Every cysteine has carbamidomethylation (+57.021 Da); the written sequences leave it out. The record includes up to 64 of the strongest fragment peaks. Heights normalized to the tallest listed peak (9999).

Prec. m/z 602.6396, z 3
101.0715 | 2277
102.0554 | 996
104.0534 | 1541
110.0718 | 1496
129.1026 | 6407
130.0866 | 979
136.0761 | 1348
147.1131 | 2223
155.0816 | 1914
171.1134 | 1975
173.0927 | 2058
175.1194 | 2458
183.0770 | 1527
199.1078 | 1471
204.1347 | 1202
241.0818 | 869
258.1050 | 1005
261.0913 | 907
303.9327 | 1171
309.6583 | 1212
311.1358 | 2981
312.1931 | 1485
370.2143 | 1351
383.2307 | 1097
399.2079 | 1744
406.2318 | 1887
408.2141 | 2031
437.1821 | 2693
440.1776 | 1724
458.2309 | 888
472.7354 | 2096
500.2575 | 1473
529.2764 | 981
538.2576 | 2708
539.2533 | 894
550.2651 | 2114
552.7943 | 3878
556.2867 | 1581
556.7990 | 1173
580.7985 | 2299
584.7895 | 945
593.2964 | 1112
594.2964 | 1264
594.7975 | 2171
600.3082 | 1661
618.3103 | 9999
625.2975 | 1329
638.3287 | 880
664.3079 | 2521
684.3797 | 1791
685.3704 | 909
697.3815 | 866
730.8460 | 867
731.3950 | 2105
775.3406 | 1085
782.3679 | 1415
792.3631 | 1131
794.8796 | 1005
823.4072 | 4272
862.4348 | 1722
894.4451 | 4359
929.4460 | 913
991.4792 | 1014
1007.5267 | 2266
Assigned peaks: y1 at 147.11, y2 at 204.13, y4 at 406.23, y6 at 618.31, y6++ at 309.66, y7 at 731.40, y8 at 862.43, y9 at 991.48, b5 at 556.29, b6 at 684.38, b7++ at 408.21, b8++ at 472.74, b9++ at 538.26, b10++ at 594.80, y1-H2O at 129.10, y1-NH3 at 130.09, b5-NH3 at 539.25, b7-H2O++ at 399.21, imm(E) at 102.06, imm(M) at 104.05
Peptide call: LNRGDKMEMLPDTTGK
Confidence: 0.90
Mods: none; Measured neutral mass: 1804.897 Da
Likely co-fragmented peptide: EAQEVKDVDQNLM(ox)DR (3+, m/z 602.61): y1 at 175.12, y3 at 437.18, y4 at 550.27, y5 at 664.31, y6 at 792.36

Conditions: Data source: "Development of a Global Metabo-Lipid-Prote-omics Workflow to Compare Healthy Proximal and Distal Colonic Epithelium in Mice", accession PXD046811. The sample derives from Mus musculus. Recorded for this sample: genotype: wild type; health: healthy. Proteolytic enzyme: trypsin. The instrument in this experiment was Q Exactive HF-X; ions were fragmented by HCD.